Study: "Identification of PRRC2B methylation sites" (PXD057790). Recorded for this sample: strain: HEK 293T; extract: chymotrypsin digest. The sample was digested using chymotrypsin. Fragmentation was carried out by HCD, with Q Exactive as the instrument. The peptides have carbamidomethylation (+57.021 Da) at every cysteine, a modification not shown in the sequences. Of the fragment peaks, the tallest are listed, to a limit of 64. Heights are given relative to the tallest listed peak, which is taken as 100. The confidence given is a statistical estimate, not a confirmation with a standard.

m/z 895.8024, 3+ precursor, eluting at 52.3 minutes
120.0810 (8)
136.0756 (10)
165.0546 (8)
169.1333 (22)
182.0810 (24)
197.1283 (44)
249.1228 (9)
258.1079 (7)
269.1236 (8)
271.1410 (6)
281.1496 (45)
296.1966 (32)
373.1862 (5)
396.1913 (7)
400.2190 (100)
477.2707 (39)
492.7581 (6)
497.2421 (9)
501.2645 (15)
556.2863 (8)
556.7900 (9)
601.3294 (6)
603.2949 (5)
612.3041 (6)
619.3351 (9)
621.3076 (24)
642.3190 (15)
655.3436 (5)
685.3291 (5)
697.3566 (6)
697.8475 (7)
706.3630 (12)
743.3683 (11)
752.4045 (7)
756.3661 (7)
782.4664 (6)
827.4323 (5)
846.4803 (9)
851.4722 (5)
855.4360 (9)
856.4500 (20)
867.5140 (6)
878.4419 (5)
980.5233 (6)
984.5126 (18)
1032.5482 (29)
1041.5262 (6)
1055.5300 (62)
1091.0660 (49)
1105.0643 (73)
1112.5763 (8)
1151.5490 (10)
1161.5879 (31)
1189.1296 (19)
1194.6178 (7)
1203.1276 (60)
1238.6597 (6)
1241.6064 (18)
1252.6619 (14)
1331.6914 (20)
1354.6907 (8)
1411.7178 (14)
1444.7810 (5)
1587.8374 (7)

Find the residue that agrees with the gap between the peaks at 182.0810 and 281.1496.
The residue matching the gap of 99.0686 is valine (V), residue mass 99.0684.

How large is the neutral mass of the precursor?
A neutral mass of 2684.385 Da follows from (m/z − 1.00728) × 3.

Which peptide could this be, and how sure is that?
#1 ERNLETLQQELGIEGENRVPVVY	0.98

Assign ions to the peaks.
b19++ 1105.0643, b18++ 1055.5300, b21++ 1203.1276, y2 281.1496, internal VP 197.1283, y4 477.2707, internal VPV 296.1966, y10 1161.5879, y9 1032.5482, b10++ 621.3076, y1 182.0810, internal VP-CO 169.1333, y12 1331.6914, b7 856.4500, b10 1241.6064, b8 984.5126, b5 642.3190, b22++ 1252.6619, b12 1411.7178, b12++ 706.3630, b6 743.3683, imm. Y 136.0756, b9++ 556.7900, y7 846.4803, b2-NH3 269.1236, b9 1112.5763, b11 1354.6907, b12-NH3++ 697.8475, internal QE 258.1079, b21-NH3++ 1194.6178, b10-H2O++ 612.3041, b8++ 492.7581, b12-H2O++ 697.3566, y13 1444.7810, b14++ 827.4323

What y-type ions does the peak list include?
y1, y2, y4, y7, y9, y10, y12 and y13.